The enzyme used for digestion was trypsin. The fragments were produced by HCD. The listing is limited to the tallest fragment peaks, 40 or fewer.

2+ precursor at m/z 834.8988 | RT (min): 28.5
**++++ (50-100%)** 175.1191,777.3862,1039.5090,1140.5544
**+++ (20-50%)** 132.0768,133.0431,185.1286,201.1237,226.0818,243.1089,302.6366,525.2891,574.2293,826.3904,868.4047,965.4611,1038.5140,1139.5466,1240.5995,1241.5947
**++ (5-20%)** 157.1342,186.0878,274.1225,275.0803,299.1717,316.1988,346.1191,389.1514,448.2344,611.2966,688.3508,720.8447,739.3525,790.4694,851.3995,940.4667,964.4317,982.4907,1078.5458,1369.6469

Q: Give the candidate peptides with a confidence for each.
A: DLC(cam)NALNYYPNRR, 99%

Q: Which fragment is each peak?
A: y1+ = 175.1191, y7+ = 982.4907, y11++ = 720.8447, y12++ = 777.3862, b3+ = 389.1514, b5+ = 574.2293, y4-NH3+ = 525.2891, y5-NH3+ = 688.3508, y7-NH3+ = 965.4611, y8-NH3+ = 1078.5458, a2+ = 201.1237, precursor-NH3++ = 826.3904, int. C(cam)NA = 346.1191, Imm-C(cam) = 133.0431
Likely also present: LANQTTGLEQYC(cam)LR/2 at m/z 833.91, with b2+ = 185.1286, b3+ = 299.1717, y3+ = 448.2344, y4+ = 611.2966, y5+ = 739.3525, y6+ = 868.4047, y9+ = 1139.5466, y10+ = 1240.5995